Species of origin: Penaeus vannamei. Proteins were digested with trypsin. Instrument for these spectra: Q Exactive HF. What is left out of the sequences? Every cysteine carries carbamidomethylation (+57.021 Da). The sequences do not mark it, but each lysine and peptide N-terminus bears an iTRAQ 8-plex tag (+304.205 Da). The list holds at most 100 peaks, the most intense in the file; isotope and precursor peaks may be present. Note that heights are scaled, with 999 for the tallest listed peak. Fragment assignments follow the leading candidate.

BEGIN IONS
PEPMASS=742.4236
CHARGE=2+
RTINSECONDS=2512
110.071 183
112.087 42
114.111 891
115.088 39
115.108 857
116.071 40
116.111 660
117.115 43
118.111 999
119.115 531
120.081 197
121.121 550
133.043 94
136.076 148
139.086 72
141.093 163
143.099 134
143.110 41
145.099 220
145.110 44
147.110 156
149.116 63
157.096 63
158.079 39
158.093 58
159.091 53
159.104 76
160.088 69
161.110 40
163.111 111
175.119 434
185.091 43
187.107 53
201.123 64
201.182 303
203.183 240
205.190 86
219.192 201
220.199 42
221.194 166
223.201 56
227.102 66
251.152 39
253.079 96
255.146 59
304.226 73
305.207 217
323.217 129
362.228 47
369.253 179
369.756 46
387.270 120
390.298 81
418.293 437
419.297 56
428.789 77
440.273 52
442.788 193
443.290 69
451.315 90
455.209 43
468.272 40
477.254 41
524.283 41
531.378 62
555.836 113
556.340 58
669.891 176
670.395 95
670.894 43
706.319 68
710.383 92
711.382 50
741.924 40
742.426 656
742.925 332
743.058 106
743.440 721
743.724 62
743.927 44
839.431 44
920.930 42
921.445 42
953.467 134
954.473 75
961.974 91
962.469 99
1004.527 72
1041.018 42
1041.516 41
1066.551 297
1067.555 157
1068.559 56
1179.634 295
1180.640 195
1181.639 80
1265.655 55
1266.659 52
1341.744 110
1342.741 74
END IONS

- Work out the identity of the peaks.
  {"175.119": "y1", "524.283": "y4", "710.383": "y6", "839.431": "y7", "953.467": "y8", "1066.551": "y9", "418.293": "b1", "531.378": "b2", "158.093": "y1-17", "390.298": "a1", "742.426": "precursor(2+)", "112.087": "immonium R-17", "136.076": "immonium Y", "114.111": "reporter", "115.108": "reporter", "116.111": "reporter", "117.115": "reporter", "118.111": "reporter", "119.115": "reporter", "121.121": "reporter", "419.297": "b1 13C", "711.382": "y6 13C", "742.925": "precursor(2+) 13C", "954.473": "y8 13C", "1067.555": "y9 13C", "1068.559": "y9 13C2"}

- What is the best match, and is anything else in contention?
  ILNESVYSVR
Confidence: almost certain, 99%